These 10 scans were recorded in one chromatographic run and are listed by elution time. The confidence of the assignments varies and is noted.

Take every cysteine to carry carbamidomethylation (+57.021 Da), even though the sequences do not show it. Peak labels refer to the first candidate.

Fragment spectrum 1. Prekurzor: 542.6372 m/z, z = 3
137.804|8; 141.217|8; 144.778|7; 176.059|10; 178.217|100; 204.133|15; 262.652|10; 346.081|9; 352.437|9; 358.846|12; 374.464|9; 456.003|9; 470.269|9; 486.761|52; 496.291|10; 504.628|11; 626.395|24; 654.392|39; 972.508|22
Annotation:
204.133,y2 +GK
972.508,y8
486.761,y8(2+)
470.269,b4
654.392,b6 +AL
626.395,a6
Putative peptide: RLAEALPK(gg)QSVDGK
Chance of being right: 60%
Other candidates: none
Precursor neutral mass: 1624.890 Da

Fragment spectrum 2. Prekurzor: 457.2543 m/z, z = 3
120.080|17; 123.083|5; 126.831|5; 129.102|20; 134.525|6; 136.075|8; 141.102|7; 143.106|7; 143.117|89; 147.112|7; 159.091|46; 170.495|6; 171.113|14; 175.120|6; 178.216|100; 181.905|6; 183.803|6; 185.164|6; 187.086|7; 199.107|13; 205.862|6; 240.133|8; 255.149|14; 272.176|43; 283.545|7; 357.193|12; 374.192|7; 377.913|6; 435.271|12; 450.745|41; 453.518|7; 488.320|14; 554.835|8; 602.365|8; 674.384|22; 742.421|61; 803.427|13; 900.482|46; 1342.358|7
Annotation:
147.112,y1 +K
488.320,y3 +K(gg)V
674.384,y5 +GE
803.427,y6 +E
900.482,y7 +P
450.745,y7(2+)
171.113,b2 +GL
357.193,b3 +W
129.102,y1-H2O
143.117,a2
159.091,imm W
Putative peptide: GLWIPEGEK(gg)VK
Chance of being right: 99%
Other candidates: none
Calculated mass: 1368.7401 Da
Error: +0.7 ppm
Bonds covered: 7 of 10
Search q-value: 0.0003
Precursor neutral mass: 1368.741 Da

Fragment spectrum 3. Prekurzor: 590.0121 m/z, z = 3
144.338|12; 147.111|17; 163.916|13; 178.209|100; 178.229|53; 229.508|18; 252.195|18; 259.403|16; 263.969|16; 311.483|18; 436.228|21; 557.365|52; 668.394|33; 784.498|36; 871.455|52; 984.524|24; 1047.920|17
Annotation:
147.111,y1 +K
557.365,y5
784.498,y7 +VQ
871.455,b6
436.228,b6(2+)
984.524,b7 +I
668.394,y6-NH3
Putative peptide: K(gg)KELEEIVQPIISK
Chance of being right: 65%
Other candidates: KK(gg)ELEEIVQPIISK - 25%
Precursor neutral mass: 1767.014 Da

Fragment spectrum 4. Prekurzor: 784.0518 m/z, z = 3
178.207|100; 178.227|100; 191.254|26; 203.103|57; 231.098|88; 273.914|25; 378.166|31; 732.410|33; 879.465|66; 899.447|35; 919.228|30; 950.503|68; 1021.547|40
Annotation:
732.410,y5
879.465,y6 +F
950.503,y7 +A
1021.547,y8 +A
231.098,b2 +TE
378.166,b3 +F
203.103,a2
Putative peptide: TEFLSFM(ox)NTELAAFTK(gg)NQK
Chance of being right: 90%
Other candidates: none
Calculated mass: 2349.1311 Da
Error: +1.1 ppm
Bonds covered: 6 of 18
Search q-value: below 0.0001
Precursor neutral mass: 2349.134 Da

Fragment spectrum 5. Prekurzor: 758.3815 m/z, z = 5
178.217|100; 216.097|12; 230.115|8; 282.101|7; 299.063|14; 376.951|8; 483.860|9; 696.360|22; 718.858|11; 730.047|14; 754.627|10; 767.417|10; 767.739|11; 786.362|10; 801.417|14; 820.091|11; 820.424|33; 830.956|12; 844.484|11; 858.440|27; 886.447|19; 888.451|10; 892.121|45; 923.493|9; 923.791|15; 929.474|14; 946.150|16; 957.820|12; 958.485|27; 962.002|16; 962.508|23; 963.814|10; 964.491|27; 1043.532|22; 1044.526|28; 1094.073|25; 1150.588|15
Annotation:
830.956,y12(2+)
962.002,y14(2+) +FD
1043.532,y15(2+) +Y
1094.073,y16(2+) +T
1150.588,y17(2+) +L
767.417,y17(3+)
820.091,y19(3+) +GT
858.440,y20(3+) +D
892.121,y21(3+) +T
963.814,y23(3+) +SQ
786.362,b8
962.508,y14(2+) M+1
Putative peptide: GVTQEVDGLSQTDGTLTYFDK(gg)VDKNREELFLR
Chance of being right: 55%
Other candidates: GVTQEVDGLSQTDGTLTYFDKVDK(gg)NREELFLR - 35%
Precursor neutral mass: 3786.871 Da

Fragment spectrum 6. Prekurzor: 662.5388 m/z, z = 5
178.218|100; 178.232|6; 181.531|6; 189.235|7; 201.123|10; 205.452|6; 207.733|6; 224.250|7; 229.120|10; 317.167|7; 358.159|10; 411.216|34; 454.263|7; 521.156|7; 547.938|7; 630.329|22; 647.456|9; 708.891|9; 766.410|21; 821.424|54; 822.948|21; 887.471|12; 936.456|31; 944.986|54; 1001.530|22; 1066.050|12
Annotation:
821.424,y7
411.216,y7(2+)
936.456,y8 +D
708.891,b12(2+)
766.410,b13(2+) +D
822.948,b14(2+) +I
887.471,b15(2+) +E
944.986,b16(2+) +D
630.329,b16(3+)
1001.530,b17(2+) +L
1066.050,b18(2+) +E
201.123,y2-NH3
454.263,b4-H2O
229.120,int DI
358.159,int DIE
Putative peptide: KTELGAKAFK(gg)DIDIEDLEELDPDFIMAK
Chance of being right: 40%
Other candidates: KTELGAK(gg)AFKDIDIEDLEELDPDFIMAK - 35%; K(gg)TELGAKAFKDIDIEDLEELDPDFIMAK - 15%
Precursor neutral mass: 3307.658 Da

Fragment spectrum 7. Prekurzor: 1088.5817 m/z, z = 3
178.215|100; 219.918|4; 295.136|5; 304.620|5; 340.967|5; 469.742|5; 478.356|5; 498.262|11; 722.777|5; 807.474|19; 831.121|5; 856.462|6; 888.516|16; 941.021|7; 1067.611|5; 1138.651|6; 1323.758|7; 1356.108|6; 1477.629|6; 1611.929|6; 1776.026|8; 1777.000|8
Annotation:
498.262,y4
807.474,y7 +PLV
1067.611,y9 +FL
1138.651,y10 +A
1323.758,y12 +GQ
1776.026,y15 +PLK(gg)
888.516,y15(2+)
Putative peptide: TGTLTEDGLDVMGVVPLK(gg)GQAFLPLVPEPR
Chance of being right: 60%
Other candidates: none
Precursor neutral mass: 3262.723 Da

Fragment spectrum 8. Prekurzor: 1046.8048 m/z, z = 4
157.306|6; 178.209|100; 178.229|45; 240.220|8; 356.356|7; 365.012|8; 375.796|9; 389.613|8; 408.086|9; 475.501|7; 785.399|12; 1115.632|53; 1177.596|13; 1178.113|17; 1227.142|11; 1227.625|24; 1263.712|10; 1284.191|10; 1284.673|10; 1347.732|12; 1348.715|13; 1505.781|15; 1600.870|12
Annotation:
1115.632,y10
1347.732,y12 +TM
1505.781,y14 +SA
1177.596,b19(2+)
785.399,b19(3+)
1227.142,b20(2+) +V
1600.870,y15-H2O
Putative peptide: GFK(gg)DQIYDIFQKLNSNTQVVLLSATMPSDVLEVTKK
Chance of being right: 45%
Other candidates: GFKDQIYDIFQK(gg)LNSNTQVVLLSATMPSDVLEVTKK - 15%
Precursor neutral mass: 4183.190 Da

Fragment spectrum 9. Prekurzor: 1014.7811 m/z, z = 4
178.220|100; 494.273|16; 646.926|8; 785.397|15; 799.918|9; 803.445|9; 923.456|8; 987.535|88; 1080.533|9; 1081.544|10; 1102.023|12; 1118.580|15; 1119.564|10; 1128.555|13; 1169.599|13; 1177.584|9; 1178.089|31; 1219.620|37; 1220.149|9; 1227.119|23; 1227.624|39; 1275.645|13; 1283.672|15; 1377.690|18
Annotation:
803.445,y7
987.535,y9 +PS
494.273,y9(2+)
1118.580,y10 +M
1219.620,y11 +T
1377.690,y13 +SA
1080.533,b9
1227.624,b10 +F
1177.584,b19(2+)
785.397,b19(3+)
1227.119,b20(2+) +V
1283.672,b21(2+) +L
1119.564,b18-NH3(2+)
1081.544,b9 M+1
Putative peptide: GFKDQIYDIFQK(gg)LNSNTQVVLLSATMPSDVLEVTK
Chance of being right: 60%
Other candidates: GFK(gg)DQIYDIFQKLNSNTQVVLLSATMPSDVLEVTK - 30%
Precursor neutral mass: 4055.095 Da

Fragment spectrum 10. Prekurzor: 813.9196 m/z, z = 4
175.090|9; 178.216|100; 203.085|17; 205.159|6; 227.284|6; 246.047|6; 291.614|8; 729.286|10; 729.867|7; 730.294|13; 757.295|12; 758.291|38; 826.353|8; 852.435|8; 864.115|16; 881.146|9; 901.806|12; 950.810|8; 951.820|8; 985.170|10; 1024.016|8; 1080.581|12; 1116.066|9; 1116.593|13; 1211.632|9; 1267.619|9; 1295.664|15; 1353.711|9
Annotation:
1024.016,y16(2+)
1080.581,y17(2+) +I
1116.066,y18(2+) +A
1295.664,y22(2+)
864.115,y22(3+)
901.806,y23(3+) +I
950.810,y24(3+) +F
203.085,b2 +MA
852.435,y7-CH4SO
175.090,a2
Putative peptide: MAVTFIGNSTAIQELFKRISEQFTAM(ox)FR
Chance of being right: 90%
Other candidates: none
Calculated mass: 3251.6471 Da
Error: +0.7 ppm
Bonds covered: 7 of 27
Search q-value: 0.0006
Precursor neutral mass: 3251.649 Da

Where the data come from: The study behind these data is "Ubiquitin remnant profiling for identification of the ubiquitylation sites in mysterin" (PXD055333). Organism: Homo sapiens. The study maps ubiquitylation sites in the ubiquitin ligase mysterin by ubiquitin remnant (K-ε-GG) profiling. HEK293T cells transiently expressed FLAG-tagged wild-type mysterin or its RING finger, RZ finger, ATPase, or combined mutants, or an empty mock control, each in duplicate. Conditions of this sample: strain: HEK293T; material: cells; genotype: mysterin RING finger and RZ finger mutant (H4014N/H4509A) overexpression; extract: K-ε-GG ubiquitin remnant peptide enrichment. The digesting enzyme was trypsin. MS instrument: Orbitrap Fusion Lumos | fragmentation: HCD.